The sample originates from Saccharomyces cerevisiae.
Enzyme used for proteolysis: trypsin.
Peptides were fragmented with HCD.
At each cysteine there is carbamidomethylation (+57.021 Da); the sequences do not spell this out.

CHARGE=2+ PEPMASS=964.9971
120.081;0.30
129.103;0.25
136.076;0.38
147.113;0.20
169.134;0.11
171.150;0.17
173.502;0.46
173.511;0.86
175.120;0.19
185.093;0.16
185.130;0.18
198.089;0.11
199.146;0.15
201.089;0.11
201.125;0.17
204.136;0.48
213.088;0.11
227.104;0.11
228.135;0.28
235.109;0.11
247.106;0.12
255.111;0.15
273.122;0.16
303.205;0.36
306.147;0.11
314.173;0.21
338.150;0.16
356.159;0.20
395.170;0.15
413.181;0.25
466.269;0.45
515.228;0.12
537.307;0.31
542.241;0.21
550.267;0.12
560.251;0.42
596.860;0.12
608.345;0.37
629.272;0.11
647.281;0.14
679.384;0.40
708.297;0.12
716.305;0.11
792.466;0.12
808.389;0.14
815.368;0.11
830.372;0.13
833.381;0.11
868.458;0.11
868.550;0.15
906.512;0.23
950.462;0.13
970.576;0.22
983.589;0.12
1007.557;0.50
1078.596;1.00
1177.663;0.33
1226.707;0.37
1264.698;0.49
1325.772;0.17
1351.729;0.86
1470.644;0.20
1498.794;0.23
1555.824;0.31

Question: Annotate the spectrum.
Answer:
147.113 → y(1)
204.136 → y(2)
303.205 → y(3)
466.269 → y(4)
537.307 → y(5)
608.345 → y(6)
679.384 → y(7)
792.466 → y(8)
906.512 → y(9)
1007.557 → y(10)
1078.596 → y(11)
1177.663 → y(12)
1264.698 → y(13)
1351.729 → y(14)
1498.794 → y(15)
1555.824 → y(16)
273.122 → b(4)
129.103 → y(1)-H2O
255.111 → b(4)-H2O
356.159 → b(5)-H2O
413.181 → b(6)-H2O
560.251 → b(7)-H2O
647.281 → b(8)-H2O
833.381 → b(10)-H2O
185.130 → int. LA
228.135 → int. NL
235.109 → int. FS
306.147 → int. TGF
120.081 → F immonium
136.076 → Y immonium

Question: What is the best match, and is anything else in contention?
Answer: {"GGGTTGFSSVATNLAAAYVGK": 0.99}

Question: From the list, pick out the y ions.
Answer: y1, y2, y3, y4, y5, y6, y7, y8, y9, y10, y11, y12, y13, y14, y15 and y16.

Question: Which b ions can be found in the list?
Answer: b4.

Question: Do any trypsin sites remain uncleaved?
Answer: No, none.